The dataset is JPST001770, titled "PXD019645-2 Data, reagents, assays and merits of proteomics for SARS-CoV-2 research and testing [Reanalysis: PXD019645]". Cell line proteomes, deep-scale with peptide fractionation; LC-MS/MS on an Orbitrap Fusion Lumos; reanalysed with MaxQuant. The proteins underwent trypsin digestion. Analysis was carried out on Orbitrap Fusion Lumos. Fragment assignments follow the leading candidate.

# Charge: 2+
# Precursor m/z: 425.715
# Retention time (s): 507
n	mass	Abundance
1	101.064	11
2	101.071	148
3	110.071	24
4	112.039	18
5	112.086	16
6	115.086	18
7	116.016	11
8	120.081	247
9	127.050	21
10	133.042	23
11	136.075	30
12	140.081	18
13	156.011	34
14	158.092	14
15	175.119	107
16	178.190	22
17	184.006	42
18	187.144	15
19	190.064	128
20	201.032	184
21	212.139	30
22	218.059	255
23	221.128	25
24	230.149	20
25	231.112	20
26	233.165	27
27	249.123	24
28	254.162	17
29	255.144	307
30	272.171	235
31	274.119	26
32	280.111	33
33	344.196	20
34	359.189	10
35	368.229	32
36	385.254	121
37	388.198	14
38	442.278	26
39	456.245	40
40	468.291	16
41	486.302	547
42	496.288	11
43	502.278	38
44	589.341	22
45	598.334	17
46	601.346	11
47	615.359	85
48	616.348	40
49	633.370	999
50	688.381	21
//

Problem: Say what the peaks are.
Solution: {"y_1": 175.119, "y_2": 272.171, "y_3": 385.254, "y_4": 486.302, "y_5": 633.370, "b_2": 218.059, "y_1-NH3": 158.092, "y_2-H2O": 254.162, "y_2-NH3": 255.144, "y_3-NH3": 368.229, "y_4-H2O": 468.291, "y_5-H2O": 615.359, "y_5-NH3": 616.348, "y_6-H2O^2+": 388.198, "a_2": 190.064, "int(FT-CO)": 221.128, "int(FT-H2O)": 231.112, "int(FT)": 249.123, "imm(R-NH3)": 112.086, "imm(F)": 120.081, "imm(C(cam))": 133.042}

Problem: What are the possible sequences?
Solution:
1) GC(cam)FTLPR, probability 99%

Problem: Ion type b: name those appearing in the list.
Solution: b2.

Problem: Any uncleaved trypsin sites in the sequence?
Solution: No.